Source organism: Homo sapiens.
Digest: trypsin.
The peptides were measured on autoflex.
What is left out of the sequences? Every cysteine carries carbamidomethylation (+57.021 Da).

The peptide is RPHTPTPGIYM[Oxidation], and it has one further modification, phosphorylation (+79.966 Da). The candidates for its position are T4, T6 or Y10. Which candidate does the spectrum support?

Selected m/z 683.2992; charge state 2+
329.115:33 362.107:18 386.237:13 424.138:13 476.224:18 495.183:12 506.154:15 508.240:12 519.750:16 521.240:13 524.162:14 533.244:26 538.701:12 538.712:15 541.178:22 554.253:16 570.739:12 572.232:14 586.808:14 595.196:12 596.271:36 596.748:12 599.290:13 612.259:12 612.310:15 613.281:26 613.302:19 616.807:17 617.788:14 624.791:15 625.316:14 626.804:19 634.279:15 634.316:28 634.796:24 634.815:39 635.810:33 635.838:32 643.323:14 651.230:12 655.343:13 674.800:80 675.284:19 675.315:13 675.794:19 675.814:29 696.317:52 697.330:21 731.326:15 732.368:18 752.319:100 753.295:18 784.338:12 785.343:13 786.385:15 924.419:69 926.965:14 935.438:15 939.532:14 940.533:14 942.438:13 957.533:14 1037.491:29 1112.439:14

The modification sits at T4, so the peptide is RPHT[Phospho]PTPGIYM[Oxidation]. T4 fits b4 at 572.232 and y6 at 697.330; the alternative, T6, fails to. T4 fits y2 at 329.115, y5 at 596.271 and b8 at 924.419; the alternative, Y10, fails to.

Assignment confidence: very likely, 95%
Peak labels: 329.12 = y2 | 572.23 = b4 | 596.27 = y5 | 634.32 = prec-H3PO4++ | 634.82 = prec-H3PO4++ iso1 | 674.80 = prec-NH3++ | 697.33 = y6 | 752.32 = b6-H2O | 753.30 = b6-NH3 | 924.42 = b8 | 1037.49 = b9 | 1112.44 = y9